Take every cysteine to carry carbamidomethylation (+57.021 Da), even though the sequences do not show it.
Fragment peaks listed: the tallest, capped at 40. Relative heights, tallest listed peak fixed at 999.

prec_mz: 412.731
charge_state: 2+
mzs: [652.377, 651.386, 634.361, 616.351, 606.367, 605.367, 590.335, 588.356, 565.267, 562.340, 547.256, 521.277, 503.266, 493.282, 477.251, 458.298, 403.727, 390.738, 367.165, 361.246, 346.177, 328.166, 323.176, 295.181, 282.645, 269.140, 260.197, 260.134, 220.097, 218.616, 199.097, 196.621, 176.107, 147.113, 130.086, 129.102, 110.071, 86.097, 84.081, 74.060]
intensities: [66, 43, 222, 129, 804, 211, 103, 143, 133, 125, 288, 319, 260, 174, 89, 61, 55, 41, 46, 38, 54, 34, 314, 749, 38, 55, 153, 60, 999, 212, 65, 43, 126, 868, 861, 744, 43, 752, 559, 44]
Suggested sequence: not identified

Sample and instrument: organism=Borreliella burgdorferi. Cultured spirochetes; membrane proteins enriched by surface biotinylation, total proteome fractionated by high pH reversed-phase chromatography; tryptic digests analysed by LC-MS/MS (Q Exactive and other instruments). The sample: run type: fraction series; strain: B31-5A4; extract: total proteome, high pH reversed-phase fractionation; fraction: fraction 9.